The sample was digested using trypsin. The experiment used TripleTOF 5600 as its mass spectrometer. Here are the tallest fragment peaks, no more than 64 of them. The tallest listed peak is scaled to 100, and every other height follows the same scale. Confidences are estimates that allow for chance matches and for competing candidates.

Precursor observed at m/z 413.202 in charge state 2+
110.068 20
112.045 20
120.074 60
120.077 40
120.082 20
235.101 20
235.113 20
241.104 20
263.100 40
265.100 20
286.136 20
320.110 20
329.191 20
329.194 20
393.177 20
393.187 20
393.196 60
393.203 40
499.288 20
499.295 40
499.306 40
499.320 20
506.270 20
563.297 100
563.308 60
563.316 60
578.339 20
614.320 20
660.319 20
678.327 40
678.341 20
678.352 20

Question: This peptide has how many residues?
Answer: It contains 7 residues.

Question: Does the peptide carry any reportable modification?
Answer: Yes. Modification(s): oxidation on M6.

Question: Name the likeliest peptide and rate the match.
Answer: FDGLAM[Oxidation]R (almost certain, 99%)

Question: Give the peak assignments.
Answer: 120.082 is immonium F | 263.100 is b2 | 286.136 is int. DGL | 329.191 is y3-CH4SO | 393.187 is y3 | 499.295 is y5-CH4SO | 506.270 is y4 | 563.297 is y5 | 614.320 is y6-CH4SO | 678.327 is y6

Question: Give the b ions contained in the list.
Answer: b2.

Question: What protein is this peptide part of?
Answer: alcohol dehydrogenase (adhE, Q1RS84), residues 640 to 646; it is shared, with other genes numbering 3.